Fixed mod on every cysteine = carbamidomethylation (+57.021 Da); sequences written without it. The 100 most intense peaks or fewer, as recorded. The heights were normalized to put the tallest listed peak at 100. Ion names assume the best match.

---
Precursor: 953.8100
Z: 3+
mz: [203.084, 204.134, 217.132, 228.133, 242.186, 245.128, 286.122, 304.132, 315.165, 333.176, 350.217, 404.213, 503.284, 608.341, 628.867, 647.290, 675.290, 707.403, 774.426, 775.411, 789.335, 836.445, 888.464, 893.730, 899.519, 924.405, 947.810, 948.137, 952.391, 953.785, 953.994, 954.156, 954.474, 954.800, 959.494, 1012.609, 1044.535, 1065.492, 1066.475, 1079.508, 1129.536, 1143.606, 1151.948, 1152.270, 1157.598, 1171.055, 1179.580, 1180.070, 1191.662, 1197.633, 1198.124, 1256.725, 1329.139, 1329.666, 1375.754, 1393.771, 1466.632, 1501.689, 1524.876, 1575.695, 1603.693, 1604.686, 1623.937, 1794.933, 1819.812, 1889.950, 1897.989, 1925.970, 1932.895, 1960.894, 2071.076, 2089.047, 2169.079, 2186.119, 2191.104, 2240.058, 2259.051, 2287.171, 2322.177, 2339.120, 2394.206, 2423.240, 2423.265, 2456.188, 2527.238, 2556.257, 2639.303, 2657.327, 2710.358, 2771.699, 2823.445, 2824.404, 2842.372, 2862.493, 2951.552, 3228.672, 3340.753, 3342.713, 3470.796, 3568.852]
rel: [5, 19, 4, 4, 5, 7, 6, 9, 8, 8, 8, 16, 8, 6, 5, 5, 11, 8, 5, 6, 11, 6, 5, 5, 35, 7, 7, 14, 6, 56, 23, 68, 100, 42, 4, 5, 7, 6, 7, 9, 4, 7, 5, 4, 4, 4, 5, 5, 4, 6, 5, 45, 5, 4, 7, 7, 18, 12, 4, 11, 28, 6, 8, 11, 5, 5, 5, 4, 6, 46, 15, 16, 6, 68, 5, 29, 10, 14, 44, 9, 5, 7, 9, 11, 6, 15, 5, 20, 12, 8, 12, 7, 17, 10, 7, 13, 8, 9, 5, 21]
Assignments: y2 +GK (204.13), y3 +E (333.18), y4 +A (404.21), y5 +V (503.28), y9 (899.52), y10 +L (1012.61), y12 +PF (1256.73), y12^2 (628.87), y13 +H (1393.77), y17 (1794.93), y19 +YL (2071.08), y21 +HN (2322.18), y23 +YA (2556.26), y24 +T (2657.33), b2 +AM (203.08), b3 +T (304.13), b6 +YAH (675.29), b7 +N (789.34), b9 +YL (1065.49), b13 (1466.63), b14 +H (1603.69), b16^2 +PF (924.41), b17 +L (1960.89), b20^2 +PVT (1129.54), b22 +VV (2456.19), b23 +A (2527.24), y3-18 (315.17), y13-18 (1375.75), b3-18 (286.12), b20-18 (2240.06), b21-18 (2339.12), a6 (647.29), a14 (1575.70), a17 (1932.90), p-18^3 (947.81), p-17^3 (948.14), int PF-28 (217.13), int PF (245.13), b14 13C (1604.69)
Possible identities:
1) AMTYAHNYLGQTDHPFLPVTVVAEGK (99%)
Modifications: none | Chemical formula: C130H195N33O38S | Backbone bonds with an ion: 15 of 25 | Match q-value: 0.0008 | Protein: Gelsolin-like domain-containing protein (NEMVEDRAFT_v1g98476, A7RZ88) | Location: 314-339 | Species: Nematostella vectensis | Stretches of unproven order: A1-M2, Y4-A5, Y8-L9, G10-D13, P15-F16, P18-T20, G25-K26

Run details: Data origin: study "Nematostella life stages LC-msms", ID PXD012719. Taxonomy: Nematostella vectensis. The sample was digested using trypsin. Instrument used: Q Exactive. Note that fragments of known charge are reported as if singly charged.